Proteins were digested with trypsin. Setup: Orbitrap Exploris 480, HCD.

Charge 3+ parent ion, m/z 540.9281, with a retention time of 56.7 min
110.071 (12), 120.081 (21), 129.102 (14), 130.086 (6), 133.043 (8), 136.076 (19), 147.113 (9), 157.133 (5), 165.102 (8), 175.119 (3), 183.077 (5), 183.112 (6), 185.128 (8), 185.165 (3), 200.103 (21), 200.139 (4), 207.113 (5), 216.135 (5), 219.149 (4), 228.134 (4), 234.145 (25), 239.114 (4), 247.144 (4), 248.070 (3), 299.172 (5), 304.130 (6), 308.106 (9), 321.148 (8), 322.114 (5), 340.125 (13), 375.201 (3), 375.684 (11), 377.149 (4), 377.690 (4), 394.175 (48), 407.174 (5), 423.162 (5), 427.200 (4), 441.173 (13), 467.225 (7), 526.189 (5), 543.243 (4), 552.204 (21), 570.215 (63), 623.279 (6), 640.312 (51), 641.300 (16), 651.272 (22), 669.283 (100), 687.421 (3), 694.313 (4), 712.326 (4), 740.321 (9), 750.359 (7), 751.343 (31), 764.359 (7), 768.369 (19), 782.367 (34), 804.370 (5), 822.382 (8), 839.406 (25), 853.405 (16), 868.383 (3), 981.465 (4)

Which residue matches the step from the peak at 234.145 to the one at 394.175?
The distance between the peaks is 160.030, which fits the residue mass of cysteine (C) with carbamidomethylation, 160.031.

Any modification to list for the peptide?
Yes, it is modified: carbamidomethylation on C12.

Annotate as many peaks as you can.
147.113 y1 +K | 234.145 y2 +S | 394.175 y3 +C[Carbamidomethyl] | 640.312 y5 +VF | 768.369 y6 +Q | 839.406 y7 +A | 340.125 b3 +SDH | 441.173 b4 +T | 570.215 b5 +E | 669.283 b6 +V | 782.367 b7 +I | 853.405 b8 +A | 981.465 b9 +Q | 694.313 b12++ +VFC[Carbamidomethyl] | 129.102 y1-H2O | 130.086 y1-NH3 | 216.135 y2-H2O | 377.149 y3-NH3 | 750.359 y6-H2O | 751.343 y6-NH3 | 375.684 y6-H2O++ | 822.382 y7-NH3 | 322.114 b3-H2O | 423.162 b4-H2O | 552.204 b5-H2O | 651.272 b6-H2O | 764.359 b7-H2O | 157.133 internal IA-CO | 185.128 internal IA | 200.103 internal AQ | 200.139 internal QV-CO | 219.149 internal VF-CO | 228.134 internal QV | 239.114 internal HT | 247.144 internal VF | 248.070 internal C[Carbamidomethyl]S | 299.172 internal AQV | 308.106 internal FC[Carbamidomethyl] | 375.201 internal QVF | 407.174 internal VFC[Carbamidomethyl] | 467.225 internal HTEV | 110.071 Imm-H | 120.081 Imm-F | 133.043 Imm-C(cam)

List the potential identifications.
{"SDHTEVIAQVFC[Carbamidomethyl]SK": "99%"}

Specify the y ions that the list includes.
y1, y2, y3, y5, y6 and y7.

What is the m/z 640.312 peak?
m/z 640.312 is y5: the last 5 residues (VFCSK), charge 1+.

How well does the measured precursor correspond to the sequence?
The mass error is +0.7 ppm, as the calculated m/z is 540.9277.

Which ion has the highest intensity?
m/z 669.283 corresponds to b6, i.e. the first 6 residues (SDHTEV), charge 1+.